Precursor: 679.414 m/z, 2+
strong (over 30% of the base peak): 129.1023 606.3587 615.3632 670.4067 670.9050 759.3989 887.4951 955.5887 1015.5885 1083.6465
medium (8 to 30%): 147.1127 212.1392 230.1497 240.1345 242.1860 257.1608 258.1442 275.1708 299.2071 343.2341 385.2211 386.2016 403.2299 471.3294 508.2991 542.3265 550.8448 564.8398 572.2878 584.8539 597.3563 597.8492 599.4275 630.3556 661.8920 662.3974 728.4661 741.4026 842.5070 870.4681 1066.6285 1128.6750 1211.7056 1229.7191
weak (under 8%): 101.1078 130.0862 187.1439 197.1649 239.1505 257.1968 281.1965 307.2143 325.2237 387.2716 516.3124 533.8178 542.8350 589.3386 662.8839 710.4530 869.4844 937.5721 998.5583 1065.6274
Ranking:
#1 KTIKKENIQQK: 99%
Mods: none
Theoretical neutral mass: 1356.8089 Da
Protein match: Golgin subfamily B member 1 (GOLGB1, Q14789)
Location: 2446-2456
Protein's organism: Homo sapiens
Neutral mass: 1356.813 Da
Residues the ladder does not order: none
Ion assignments:
129.10 → y_1-H2O
670.91 → parent-H2O(2+) M+1
887.50 → y_7
615.36 → y_10(2+)
670.41 → parent-H2O(2+)
606.36 → b_10(2+)
1015.59 → y_8
1083.65 → b_9
759.40 → y_6
955.59 → b_8
1128.68 → y_9
258.14 → y_2-NH3
842.51 → b_7
275.17 → y_2
471.33 → b_4
564.84 → y_9(2+)
257.16 → y_2-H2O
1229.72 → y_10
630.36 → y_5
343.23 → b_3
147.11 → y_1
597.85 → b_10-NH3(2+)
386.20 → y_3-NH3
403.23 → y_3
542.33 → b_9(2+)
385.22 → y_3-H2O
242.19 → internal-IK
1066.63 → b_9-NH3
508.30 → y_8(2+)
870.47 → y_7-NH3
1211.71 → b_10
599.43 → b_5
230.15 → b_2
212.14 → b_2-H2O
597.36 → b_10-H2O(2+)
728.47 → b_6
325.22 → b_3-H2O
869.48 → y_7-H2O
533.82 → b_9-NH3(2+)
130.09 → y_1-NH3
516.31 → y_4
101.11 → a_1
710.45 → b_6-H2O
998.56 → y_8-NH3
257.20 → internal-KK

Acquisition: Origin (species): Homo sapiens. Experimental condition: strain: SUP-B15; material: cells; extract: HLA class I bound peptides (immunoprecipitation); method: Q Exactive. The method of fragmentation was HCD.